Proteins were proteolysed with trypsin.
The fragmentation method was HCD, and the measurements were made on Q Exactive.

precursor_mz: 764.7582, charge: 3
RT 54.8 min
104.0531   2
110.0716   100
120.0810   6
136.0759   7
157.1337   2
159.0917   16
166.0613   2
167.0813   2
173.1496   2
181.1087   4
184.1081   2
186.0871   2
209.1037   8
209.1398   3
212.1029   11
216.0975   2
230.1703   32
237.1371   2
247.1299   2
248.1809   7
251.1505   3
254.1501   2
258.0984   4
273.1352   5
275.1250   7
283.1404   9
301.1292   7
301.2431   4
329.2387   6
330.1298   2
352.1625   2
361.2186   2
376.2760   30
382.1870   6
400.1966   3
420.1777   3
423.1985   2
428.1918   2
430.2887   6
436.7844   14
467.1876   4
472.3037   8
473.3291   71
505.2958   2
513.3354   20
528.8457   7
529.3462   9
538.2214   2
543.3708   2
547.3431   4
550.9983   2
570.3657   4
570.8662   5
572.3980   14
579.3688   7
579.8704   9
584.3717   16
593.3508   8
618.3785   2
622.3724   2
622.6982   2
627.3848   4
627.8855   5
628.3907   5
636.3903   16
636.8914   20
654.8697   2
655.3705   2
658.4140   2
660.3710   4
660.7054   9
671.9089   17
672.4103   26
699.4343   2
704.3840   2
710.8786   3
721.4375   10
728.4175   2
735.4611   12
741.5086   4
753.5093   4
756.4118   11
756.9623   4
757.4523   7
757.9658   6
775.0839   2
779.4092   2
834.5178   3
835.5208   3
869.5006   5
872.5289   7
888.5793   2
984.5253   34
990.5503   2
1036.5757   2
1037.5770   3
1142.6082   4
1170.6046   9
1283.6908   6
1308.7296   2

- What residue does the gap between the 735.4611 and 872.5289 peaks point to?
  Observed difference: 137.0678. Matching residue: histidine (H). Residue mass: 137.0589.

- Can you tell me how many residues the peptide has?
  The peptide has 14 residues.

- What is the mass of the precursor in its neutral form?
  The expression (m/z − 1.00728) × 3 evaluates to 2291.253 Da.

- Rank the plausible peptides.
  [TMT6plex]-VTYYLDWIHHYVPK[TMT6plex] 0.99

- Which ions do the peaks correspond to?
  110.0716 is Imm-H, 136.0759 is Imm-Y, 159.0917 is Imm-W, 230.1703 is cleaved tag, 247.1299 is int(HH-CO), 251.1505 is int(IH), 273.1352 is int(HY-CO), 275.1250 is int(HH), 301.1292 is int(HY), 301.2431 is a1, 329.2387 is b1, 376.2760 is y1, 400.1966 is int(HYV), 430.2887 is b2, 473.3291 is y2, 505.2958 is y6²⁺, 572.3980 is y3, 593.3508 is b3, 654.8697 is y8²⁺, 655.3705 is y8²⁺+i, 710.8786 is b9²⁺, 728.4175 is a4, 735.4611 is y4, 756.4118 is b4, 779.4092 is b10²⁺, 869.5006 is b5, 872.5289 is y5, 984.5253 is b6, 1142.6082 is a7, 1170.6046 is b7, 1283.6908 is b8

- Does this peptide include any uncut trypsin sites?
  No, none.